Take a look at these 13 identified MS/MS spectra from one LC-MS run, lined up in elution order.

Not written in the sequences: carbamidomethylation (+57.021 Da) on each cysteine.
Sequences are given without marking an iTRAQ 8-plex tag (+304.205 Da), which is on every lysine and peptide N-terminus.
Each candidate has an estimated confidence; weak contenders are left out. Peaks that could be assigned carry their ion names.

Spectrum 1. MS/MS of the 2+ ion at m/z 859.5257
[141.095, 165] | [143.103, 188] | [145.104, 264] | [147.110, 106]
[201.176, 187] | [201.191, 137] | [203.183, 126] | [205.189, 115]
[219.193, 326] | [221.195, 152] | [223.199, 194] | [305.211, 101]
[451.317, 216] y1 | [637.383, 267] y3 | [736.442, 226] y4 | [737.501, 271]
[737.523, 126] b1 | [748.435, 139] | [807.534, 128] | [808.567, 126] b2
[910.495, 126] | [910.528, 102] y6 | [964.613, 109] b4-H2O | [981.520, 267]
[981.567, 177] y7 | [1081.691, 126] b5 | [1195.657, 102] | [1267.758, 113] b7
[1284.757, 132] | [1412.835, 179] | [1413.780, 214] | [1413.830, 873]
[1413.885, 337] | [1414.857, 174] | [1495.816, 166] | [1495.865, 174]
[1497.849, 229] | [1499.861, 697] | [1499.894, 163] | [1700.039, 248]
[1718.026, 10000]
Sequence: KASSVGEK
Probability: 0.90

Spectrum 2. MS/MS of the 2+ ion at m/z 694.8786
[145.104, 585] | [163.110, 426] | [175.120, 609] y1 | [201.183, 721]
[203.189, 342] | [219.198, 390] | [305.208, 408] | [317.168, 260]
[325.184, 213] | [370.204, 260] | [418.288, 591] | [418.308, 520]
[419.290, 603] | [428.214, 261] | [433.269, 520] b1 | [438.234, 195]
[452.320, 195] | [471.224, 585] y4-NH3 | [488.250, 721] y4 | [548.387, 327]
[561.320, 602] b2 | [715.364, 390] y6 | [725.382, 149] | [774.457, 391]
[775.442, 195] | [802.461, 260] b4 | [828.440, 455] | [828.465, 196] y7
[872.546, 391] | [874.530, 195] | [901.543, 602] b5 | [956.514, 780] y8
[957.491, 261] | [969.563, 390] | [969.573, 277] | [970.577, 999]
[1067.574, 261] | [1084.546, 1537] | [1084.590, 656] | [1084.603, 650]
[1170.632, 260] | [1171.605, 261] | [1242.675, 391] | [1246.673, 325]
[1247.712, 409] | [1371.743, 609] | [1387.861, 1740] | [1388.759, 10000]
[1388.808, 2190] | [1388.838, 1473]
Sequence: QQLQVPSER
Probability: 0.90

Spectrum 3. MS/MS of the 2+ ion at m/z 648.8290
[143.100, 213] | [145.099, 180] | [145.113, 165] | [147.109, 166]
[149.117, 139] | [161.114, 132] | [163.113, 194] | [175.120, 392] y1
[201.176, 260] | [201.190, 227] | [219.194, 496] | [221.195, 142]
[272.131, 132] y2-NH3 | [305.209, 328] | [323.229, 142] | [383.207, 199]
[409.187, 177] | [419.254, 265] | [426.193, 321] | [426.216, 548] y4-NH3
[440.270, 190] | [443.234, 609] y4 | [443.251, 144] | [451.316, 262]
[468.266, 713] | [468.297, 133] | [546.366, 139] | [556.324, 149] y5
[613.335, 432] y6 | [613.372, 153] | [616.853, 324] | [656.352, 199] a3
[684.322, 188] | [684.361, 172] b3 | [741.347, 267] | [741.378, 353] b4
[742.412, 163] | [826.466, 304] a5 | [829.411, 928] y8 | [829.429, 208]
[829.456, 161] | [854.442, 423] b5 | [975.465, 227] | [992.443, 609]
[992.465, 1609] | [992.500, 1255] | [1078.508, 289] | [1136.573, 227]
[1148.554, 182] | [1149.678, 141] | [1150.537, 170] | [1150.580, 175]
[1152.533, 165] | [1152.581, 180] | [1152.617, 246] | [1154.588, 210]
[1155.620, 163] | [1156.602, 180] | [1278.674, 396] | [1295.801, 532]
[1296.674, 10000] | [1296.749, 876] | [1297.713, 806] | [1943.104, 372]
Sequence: YSEGLPGNR
Probability: 0.90

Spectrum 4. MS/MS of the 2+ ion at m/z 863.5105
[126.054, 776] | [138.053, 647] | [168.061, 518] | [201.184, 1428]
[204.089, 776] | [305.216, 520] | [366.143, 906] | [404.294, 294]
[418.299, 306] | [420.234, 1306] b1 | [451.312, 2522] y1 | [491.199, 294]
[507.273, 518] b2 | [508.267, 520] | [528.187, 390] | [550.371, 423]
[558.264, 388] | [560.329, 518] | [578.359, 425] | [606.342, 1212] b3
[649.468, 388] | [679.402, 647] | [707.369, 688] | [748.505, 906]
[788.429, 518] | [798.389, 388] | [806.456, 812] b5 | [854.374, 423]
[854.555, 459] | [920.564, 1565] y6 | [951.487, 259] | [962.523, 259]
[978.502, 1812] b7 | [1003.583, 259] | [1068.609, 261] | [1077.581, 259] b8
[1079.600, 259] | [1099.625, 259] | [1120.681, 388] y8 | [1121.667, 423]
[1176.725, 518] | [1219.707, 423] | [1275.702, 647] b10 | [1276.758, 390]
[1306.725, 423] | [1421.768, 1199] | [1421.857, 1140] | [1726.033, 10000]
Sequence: DSVTVGDVVVK
Probability: 0.99

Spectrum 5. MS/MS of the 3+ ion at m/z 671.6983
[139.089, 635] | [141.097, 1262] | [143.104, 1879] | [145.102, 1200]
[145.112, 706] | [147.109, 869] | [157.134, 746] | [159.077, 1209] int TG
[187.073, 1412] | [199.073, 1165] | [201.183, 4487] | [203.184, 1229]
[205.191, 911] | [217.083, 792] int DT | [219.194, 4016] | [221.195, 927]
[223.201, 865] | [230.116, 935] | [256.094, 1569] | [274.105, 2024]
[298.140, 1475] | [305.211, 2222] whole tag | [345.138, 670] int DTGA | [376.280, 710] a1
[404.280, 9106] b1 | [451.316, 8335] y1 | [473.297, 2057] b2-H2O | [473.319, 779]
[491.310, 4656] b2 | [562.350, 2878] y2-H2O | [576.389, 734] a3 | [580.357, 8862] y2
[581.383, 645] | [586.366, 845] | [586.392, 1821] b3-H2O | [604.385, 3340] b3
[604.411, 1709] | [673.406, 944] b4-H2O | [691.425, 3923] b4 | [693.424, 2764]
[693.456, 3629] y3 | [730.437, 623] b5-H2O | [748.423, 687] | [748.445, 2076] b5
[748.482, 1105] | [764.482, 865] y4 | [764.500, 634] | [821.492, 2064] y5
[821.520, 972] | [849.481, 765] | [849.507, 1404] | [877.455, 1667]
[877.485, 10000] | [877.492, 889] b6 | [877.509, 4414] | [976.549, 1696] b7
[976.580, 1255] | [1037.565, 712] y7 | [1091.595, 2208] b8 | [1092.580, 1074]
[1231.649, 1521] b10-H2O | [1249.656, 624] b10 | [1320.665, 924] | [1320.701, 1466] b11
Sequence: VSLSGEVDTGAIEK
Probability: 0.99

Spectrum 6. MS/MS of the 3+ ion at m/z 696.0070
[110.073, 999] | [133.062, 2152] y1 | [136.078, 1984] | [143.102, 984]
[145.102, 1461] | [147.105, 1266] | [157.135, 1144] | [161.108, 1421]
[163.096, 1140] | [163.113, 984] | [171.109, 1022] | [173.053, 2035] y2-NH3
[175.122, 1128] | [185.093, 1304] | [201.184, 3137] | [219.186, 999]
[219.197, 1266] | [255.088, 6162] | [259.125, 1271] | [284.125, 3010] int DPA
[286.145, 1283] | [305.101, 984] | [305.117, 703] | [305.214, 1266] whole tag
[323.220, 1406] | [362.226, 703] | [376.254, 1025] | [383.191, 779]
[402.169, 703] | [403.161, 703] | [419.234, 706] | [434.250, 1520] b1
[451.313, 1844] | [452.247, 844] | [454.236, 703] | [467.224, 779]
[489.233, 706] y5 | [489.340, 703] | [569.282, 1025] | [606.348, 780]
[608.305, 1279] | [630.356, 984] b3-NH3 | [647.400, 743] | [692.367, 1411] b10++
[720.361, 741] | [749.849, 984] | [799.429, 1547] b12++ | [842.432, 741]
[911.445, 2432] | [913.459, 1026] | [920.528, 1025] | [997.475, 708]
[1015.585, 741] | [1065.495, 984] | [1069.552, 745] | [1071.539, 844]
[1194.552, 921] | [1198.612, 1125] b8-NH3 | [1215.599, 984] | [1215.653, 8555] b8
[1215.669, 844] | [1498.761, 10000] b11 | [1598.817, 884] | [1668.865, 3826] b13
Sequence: EGRPWIGDPADVALDGN
Probability: 0.90

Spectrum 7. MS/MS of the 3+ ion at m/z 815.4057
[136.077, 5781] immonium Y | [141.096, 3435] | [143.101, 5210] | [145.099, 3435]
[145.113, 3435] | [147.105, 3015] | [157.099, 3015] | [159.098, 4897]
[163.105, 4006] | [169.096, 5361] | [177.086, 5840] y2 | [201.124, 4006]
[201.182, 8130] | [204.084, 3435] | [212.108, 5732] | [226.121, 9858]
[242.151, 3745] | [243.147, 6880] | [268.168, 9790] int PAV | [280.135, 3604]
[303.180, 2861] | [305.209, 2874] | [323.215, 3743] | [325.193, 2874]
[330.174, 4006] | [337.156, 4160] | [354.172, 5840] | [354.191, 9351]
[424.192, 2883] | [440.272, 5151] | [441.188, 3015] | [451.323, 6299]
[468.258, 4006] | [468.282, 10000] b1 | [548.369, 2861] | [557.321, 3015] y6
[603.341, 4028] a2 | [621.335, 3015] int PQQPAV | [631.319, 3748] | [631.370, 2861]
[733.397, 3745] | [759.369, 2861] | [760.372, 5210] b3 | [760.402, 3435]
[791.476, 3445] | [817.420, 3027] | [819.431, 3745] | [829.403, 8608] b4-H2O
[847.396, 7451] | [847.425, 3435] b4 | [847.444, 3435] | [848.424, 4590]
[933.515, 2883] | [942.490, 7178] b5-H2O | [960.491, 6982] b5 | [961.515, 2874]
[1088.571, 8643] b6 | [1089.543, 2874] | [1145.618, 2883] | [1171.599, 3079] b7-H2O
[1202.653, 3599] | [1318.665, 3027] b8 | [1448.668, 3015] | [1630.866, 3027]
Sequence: YYESLQTEESPQQPAVLSA
Probability: 0.90

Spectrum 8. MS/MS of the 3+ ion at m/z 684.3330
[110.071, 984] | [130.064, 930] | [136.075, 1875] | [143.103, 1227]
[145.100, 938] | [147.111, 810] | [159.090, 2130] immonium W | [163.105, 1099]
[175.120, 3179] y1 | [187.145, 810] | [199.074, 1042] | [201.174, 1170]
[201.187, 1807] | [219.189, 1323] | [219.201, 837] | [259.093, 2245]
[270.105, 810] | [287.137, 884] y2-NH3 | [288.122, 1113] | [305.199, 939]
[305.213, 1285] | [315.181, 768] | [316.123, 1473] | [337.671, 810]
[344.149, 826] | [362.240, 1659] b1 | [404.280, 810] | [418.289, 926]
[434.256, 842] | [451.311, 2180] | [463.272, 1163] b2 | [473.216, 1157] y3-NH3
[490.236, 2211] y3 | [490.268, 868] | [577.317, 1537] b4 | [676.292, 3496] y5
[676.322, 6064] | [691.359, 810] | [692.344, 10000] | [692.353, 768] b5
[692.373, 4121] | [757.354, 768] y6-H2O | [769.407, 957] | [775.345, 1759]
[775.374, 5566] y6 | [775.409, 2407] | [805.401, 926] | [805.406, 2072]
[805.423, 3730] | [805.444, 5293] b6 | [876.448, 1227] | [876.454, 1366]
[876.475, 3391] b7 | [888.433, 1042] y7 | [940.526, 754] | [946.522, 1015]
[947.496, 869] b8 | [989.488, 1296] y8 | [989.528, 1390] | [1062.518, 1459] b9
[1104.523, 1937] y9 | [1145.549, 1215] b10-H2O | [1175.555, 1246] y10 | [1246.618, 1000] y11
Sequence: GTGGDLAADTLVGEWER
Probability: 0.99

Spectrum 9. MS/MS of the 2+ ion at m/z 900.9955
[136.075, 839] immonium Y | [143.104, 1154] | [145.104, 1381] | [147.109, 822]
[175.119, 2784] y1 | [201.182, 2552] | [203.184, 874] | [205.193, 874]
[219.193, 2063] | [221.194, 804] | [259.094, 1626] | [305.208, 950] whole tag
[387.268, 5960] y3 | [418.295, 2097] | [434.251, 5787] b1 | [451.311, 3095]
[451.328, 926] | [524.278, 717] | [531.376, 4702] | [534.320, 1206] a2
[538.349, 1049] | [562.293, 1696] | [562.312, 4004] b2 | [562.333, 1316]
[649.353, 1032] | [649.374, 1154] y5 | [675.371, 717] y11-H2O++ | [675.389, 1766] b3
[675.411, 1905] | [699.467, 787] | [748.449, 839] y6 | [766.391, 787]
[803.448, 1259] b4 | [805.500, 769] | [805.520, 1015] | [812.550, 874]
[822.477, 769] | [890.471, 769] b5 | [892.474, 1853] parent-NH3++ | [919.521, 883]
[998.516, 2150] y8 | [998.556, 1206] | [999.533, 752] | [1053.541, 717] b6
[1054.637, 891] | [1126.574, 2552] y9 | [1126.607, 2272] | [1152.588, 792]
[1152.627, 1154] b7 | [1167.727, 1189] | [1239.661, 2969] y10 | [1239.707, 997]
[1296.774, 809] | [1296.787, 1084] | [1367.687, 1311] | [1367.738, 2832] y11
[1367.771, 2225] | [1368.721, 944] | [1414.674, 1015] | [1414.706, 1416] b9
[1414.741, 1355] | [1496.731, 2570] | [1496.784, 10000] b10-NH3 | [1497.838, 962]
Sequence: EQIQSYVFDVIR
Probability: 0.99

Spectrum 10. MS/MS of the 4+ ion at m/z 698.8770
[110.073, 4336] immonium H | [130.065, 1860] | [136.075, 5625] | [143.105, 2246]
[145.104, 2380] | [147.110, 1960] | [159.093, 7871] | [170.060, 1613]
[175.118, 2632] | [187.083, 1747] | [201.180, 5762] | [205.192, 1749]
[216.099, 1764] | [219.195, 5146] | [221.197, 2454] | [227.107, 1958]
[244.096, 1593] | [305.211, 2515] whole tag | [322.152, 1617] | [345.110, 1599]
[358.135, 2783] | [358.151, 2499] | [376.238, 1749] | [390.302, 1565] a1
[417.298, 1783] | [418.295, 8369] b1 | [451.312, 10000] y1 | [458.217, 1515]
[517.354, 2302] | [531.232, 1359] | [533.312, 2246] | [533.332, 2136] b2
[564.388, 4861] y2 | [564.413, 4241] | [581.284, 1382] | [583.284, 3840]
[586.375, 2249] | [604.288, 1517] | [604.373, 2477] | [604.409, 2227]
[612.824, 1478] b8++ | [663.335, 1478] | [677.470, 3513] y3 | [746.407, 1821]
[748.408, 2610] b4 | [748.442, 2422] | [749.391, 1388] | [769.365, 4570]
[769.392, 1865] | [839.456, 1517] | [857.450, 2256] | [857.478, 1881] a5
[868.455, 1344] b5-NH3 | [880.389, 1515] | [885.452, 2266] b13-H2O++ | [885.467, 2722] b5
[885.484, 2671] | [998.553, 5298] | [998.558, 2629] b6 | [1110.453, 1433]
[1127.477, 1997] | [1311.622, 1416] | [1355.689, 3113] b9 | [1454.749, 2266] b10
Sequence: LDTNHLPEMVFGENTLILK
Probability: 0.99

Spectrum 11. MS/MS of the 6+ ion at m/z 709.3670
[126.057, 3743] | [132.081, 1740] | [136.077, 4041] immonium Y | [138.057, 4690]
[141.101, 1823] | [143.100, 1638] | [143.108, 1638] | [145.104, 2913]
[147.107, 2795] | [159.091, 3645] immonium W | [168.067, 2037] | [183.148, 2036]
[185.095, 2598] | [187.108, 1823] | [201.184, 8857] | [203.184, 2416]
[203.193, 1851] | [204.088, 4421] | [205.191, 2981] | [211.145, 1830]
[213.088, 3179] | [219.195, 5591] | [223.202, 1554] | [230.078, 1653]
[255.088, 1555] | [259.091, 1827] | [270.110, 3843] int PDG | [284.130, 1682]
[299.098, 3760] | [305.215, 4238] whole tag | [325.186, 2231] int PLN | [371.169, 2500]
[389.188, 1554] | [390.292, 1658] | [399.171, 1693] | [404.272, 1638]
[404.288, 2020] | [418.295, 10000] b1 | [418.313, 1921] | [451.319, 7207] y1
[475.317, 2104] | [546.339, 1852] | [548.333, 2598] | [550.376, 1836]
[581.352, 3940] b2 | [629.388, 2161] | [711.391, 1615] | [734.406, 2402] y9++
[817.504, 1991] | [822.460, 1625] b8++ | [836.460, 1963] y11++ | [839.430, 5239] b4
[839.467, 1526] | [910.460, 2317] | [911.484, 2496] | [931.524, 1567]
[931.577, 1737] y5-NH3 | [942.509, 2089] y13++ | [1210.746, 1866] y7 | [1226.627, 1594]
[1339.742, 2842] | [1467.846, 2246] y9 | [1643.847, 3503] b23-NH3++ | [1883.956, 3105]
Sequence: LYEEAWKDPLNDSVVPDGFQEYVRPMLK
Probability: 0.90

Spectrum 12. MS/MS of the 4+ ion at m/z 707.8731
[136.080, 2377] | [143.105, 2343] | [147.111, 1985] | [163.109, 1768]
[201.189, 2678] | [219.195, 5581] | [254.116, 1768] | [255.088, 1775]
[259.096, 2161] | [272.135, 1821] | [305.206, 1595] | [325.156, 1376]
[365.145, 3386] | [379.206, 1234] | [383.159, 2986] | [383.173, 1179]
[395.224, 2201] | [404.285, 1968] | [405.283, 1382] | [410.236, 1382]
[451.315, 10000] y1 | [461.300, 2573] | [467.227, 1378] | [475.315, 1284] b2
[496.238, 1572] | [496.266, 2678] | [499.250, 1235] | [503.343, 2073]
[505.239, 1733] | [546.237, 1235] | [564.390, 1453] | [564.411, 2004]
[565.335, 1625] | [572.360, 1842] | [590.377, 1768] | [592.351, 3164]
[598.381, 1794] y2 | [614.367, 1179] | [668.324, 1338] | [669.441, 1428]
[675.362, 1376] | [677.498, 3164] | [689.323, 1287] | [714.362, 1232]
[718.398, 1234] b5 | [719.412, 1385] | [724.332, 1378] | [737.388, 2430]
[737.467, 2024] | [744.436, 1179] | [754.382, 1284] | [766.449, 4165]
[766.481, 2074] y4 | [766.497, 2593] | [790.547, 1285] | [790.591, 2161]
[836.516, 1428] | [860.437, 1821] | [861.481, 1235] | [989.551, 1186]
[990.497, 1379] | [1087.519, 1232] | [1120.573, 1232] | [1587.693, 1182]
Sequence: AVGGEAAEMITQVSDSVIPAFK
Probability: 0.90

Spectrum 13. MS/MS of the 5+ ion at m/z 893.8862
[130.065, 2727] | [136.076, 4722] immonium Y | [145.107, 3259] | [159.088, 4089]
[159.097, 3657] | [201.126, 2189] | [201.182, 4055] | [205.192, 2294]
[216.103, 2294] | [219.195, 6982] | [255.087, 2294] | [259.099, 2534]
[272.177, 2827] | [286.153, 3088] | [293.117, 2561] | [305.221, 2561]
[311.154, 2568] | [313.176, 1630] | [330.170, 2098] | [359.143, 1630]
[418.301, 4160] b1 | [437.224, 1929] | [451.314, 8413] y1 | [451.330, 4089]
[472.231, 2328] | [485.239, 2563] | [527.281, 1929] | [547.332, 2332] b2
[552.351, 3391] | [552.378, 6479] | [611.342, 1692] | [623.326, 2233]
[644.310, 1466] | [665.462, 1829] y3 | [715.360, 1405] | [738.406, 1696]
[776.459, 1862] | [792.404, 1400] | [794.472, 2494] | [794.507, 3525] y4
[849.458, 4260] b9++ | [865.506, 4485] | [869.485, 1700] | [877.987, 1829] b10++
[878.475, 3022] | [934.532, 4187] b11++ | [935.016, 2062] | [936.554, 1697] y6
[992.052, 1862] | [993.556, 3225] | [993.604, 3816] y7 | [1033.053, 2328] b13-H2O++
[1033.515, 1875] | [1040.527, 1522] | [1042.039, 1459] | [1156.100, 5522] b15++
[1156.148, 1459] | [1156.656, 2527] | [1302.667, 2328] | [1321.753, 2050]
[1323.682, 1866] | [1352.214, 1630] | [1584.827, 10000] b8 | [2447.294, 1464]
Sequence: LENKNDFDLGLNTLDYEVWLGDVSIGAAELTK
Probability: 0.90

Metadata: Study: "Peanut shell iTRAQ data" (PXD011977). Origin (species): Arachis hypogaea. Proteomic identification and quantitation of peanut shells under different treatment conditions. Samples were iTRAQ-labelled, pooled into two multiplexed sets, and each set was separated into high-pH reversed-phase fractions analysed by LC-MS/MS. The sample: run type: fraction series; material: shell; extract: high-pH reversed-phase peptide fraction; itraq channels: mixed treatment conditions. Proteolysis was carried out with trypsin. Recorded on TripleTOF 5600.